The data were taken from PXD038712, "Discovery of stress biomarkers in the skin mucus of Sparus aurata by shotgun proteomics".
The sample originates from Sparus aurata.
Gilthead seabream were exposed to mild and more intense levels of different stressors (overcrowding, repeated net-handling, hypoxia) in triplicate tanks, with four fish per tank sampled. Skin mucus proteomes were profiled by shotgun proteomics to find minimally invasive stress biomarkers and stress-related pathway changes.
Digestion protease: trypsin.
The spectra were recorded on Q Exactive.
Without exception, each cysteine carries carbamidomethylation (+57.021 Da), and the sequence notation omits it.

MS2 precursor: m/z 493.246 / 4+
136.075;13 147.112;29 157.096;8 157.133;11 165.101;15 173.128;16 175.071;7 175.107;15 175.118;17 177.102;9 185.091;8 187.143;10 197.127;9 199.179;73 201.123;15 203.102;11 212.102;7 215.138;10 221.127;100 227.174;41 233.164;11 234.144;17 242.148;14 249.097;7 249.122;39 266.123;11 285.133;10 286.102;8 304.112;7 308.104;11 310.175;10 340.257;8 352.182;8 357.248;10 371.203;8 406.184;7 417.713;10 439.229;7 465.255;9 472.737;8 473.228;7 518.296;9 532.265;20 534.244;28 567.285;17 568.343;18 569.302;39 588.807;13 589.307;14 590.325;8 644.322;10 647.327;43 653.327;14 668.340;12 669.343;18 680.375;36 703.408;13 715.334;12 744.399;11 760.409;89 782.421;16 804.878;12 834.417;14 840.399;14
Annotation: {"147.112": "y1 +K", "234.144": "y2 +S", "371.203": "y3 +H", "569.302": "y5 +PT", "834.417": "y7 +HQ", "417.713": "y7(2+)", "532.265": "y9(2+) +TQ", "588.807": "y10(2+) +L", "653.327": "y11(2+) +E", "804.878": "y14(2+) +SSE", "249.122": "b2 +TF", "177.102": "y3-H2O(2+)", "472.737": "y8-H2O(2+)", "473.228": "y8-NH3(2+)", "644.322": "y11-H2O(2+)", "221.127": "a2", "286.102": "SSE-H2O internal", "304.112": "SSE internal", "589.307": "y10(2+) M+1"}
Candidates: {"TFLSSEELTQHQPTHSK": "99%"}
Elemental formula: C85H132N24O30
Calculated mass: 1968.9541 Da
Bonds covered: 10 of 16
Source protein: Putative zinc finger protein 66 (znf576.2, A0A671XIS4)
Observed mass: 1968.955 Da
Residues whose order the peaks leave open: T1-F2, S4-E6, T9-Q10, H11-Q12, P13-T14